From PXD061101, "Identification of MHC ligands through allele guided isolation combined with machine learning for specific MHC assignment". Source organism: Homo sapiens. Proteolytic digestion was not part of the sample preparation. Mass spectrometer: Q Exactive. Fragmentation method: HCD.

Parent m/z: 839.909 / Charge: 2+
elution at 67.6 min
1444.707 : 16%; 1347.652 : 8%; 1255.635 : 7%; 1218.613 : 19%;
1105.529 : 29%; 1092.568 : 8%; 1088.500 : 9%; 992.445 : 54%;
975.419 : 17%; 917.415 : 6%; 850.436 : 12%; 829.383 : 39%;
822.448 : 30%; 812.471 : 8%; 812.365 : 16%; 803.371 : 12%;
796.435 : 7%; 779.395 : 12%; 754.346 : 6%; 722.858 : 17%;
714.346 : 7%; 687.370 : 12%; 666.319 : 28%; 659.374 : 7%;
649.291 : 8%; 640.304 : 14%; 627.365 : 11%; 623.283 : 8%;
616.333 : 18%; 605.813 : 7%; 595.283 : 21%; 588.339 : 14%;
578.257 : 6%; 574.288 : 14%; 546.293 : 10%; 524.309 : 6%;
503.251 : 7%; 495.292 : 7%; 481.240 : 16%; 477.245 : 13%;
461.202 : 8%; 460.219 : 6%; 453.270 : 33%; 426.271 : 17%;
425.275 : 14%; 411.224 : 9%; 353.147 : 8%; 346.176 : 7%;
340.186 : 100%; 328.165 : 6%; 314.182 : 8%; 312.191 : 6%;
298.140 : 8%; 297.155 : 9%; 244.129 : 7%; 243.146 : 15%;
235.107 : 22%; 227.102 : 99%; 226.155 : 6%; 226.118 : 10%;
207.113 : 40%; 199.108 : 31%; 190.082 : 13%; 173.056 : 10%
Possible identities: {"YAPELLYYANKYNG": "99%"}
Chemical formula: C80H111N17O23; Monoisotopic mass: 1677.8039 Da; Intensity explained: 75%; Bond coverage: 11 of 13; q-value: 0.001; Protein: Albumin (ALB, P02769); Protein positions: 173-186; Protein's organism: Bos taurus; Precursor neutral mass: 1677.803 Da
Peak labels:
- 340.19: PEL internal
- 227.10: PE internal
- 992.45: y8
- 207.11: a2
- 829.38: y7
- 453.27: PELL internal
- 199.11: PE-CO internal
- 1105.53: y9
- 666.32: y6
- 235.11: b2
- 595.28: y5
- 1218.61: y10
- 616.33: PELLY internal
- 975.42: y8-NH3
- 722.86: y12++
- 1444.71: y12
- 481.24: y4
- 243.15: NK internal
- 574.29: b5
- 190.08: y2
- 477.25: YANK internal
- 687.37: b6
- 779.40: PELLYY internal
- 850.44: b7
- 173.06: y2-NH3
- 546.29: a5
- 1088.50: y9-NH3
- 411.22: APEL internal
- 461.20: b4
- 298.14: APE internal
- 1347.65: y11
- 649.29: y6-NH3
- 353.15: y3
- 314.18: ANK internal
- 714.35: y12-NH3++
- 659.37: a6
- 578.26: y5-NH3